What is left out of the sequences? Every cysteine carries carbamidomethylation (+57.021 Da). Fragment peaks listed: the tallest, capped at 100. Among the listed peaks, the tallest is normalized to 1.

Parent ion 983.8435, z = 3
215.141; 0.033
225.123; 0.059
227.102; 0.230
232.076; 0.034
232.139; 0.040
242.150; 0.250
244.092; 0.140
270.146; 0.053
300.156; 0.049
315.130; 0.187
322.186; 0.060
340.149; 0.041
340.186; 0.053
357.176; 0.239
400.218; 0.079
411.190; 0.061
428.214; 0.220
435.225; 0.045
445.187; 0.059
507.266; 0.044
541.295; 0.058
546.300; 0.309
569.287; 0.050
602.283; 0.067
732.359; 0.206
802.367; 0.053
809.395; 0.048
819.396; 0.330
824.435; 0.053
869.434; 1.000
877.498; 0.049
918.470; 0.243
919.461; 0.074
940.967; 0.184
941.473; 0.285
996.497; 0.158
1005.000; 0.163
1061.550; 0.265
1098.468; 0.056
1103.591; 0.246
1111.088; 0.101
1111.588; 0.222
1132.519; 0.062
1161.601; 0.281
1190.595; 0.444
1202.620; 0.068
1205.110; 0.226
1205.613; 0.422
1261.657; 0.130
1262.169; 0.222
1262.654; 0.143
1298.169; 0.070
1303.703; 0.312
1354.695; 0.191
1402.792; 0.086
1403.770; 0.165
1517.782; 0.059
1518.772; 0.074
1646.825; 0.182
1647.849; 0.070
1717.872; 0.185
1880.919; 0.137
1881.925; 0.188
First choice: IQDALSTVLQYAEDVLSGKVSADNTVGR (99%)
Error: -0.1 ppm
Intensity explained: 74%
Cleavages seen: 21 of 27
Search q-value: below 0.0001
Species: Homo sapiens
Neutral mass: 2948.509 Da
Assignments: b2-NH3 (225.12); y2 (232.14); b2 (242.15); internal QD (244.09); internal DAL (300.16); internal QDA (315.13); b3-NH3 (340.15); b3 (357.18); a4 (400.22); b4-NH3 (411.19); b4 (428.21); b5 (541.30); y5 (546.30); y7 (732.36); y8-NH3 (802.37); y8 (819.40); y9 (918.47); y18++ (940.97); y18++ isotope (941.47); y19-NH3++ (996.50); y19++ (1005.00); y20++ (1061.55); y11 (1103.59); y21++ (1111.09); y21++ isotope (1111.59); y22++ (1161.60); y12 (1190.60); b23++ (1202.62); y23++ (1205.11); y23++ isotope (1205.61); y24++ (1261.66); y24++ isotope (1262.17); b12 (1303.70); y26++ (1354.70); y14 (1402.79); y15 (1517.78); b15 (1646.83); y17 (1717.87); y18 (1880.92); y18 isotope (1881.93)

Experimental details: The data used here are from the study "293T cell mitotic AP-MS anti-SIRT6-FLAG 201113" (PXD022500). Sample organism: Homo sapiens. Conditions of this sample: strain: HEK293T; material: cells; treatment: paclitaxel (mitotic arrest); time: mitosis; medium: DMEM with 10% fetal bovine serum; extract: anti-FLAG immunoprecipitation, in-gel digest. Digestion of the proteins employed trypsin. Tandem mass spectra were obtained on Q Exactive HF by means of HCD fragmentation.